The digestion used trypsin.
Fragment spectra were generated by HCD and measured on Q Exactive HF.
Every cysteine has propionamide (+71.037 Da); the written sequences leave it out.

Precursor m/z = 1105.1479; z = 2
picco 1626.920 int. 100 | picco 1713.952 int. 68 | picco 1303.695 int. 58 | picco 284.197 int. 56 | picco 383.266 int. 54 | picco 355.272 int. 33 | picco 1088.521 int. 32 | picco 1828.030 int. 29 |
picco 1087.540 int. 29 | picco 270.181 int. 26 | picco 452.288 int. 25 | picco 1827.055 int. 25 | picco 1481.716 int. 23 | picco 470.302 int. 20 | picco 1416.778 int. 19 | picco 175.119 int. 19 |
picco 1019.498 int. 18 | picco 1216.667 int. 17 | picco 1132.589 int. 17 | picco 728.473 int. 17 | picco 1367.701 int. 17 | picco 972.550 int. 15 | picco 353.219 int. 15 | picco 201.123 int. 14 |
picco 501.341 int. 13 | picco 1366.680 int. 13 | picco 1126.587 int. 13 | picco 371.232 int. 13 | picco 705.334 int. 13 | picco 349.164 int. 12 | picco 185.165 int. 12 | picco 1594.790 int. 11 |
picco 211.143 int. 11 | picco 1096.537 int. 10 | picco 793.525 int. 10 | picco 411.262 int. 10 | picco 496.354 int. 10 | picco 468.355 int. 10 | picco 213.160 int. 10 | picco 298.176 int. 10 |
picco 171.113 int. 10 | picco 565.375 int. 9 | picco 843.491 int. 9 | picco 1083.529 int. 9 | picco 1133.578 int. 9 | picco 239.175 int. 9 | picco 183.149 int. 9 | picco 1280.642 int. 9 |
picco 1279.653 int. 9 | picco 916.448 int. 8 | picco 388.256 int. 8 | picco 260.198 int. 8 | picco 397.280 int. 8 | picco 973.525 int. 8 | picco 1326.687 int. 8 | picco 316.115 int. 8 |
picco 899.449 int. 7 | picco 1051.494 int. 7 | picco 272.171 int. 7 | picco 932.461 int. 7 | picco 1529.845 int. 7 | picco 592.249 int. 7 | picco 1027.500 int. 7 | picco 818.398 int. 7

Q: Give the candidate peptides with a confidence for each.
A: IGLVISPLISLMEDQVLQLK
Chance of being right: 0.99

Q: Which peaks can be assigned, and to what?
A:
260.198 y2
388.256 y3
501.341 y4
728.473 y6
843.491 y7
972.550 y8
1216.667 y10
1303.695 y11
1416.778 y12
1529.845 y13
1626.920 y14
1713.952 y15
1827.055 y16
171.113 b2
284.197 b3
383.266 b4
496.354 b5
793.525 b8
371.232 y3-NH3
565.375 b6-H2O
355.272 a4
468.355 a5
183.149 internal PL-CO
185.165 internal LV-CO
201.123 internal IS
211.143 internal PL
213.160 internal LV
270.181 internal GLV
298.176 internal ISP
411.262 internal ISPL

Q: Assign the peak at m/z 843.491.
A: Ion y7 is the peak at m/z 843.491: the last 7 residues (DQVLQLK), charge 1+.

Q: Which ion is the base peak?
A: The signal at m/z 1626.920 is annotated y14: the last 14 residues (PLISLMEDQVLQLK), charge 1+.

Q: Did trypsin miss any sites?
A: Count: 0.

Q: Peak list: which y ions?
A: y2, y3, y4, y6, y7, y8, y10, y11, y12, y13, y14, y15 and y16.